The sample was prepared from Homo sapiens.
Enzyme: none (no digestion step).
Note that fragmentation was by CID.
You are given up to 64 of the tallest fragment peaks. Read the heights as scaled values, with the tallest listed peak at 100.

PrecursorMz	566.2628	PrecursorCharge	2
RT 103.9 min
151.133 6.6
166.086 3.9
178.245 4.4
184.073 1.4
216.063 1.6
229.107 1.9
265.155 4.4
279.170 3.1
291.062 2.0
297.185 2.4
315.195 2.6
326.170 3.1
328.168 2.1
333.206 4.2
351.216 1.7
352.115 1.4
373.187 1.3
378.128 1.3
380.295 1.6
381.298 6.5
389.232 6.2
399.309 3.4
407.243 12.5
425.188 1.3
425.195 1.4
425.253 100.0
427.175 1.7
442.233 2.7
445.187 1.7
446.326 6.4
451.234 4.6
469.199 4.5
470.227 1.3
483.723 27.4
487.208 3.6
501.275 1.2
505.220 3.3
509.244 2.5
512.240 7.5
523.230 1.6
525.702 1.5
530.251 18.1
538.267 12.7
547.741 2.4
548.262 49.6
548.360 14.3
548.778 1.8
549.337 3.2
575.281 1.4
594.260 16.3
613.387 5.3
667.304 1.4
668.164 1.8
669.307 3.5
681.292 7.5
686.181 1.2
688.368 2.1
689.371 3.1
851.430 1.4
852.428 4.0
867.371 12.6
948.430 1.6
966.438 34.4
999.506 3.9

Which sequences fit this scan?
M[Oxidation]EFGLSWVF [99%]

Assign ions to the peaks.
166.09: y1
265.16: y2
373.19: internal SWV
451.23: y3
538.27: y4
594.26: b5
681.29: b6
867.37: b7
948.43: b8-H2O
966.44: b8

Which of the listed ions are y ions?
y1, y2, y3 and y4.

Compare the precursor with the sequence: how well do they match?
The mass error is +0.3 ppm, as the calculated m/z is 566.2626.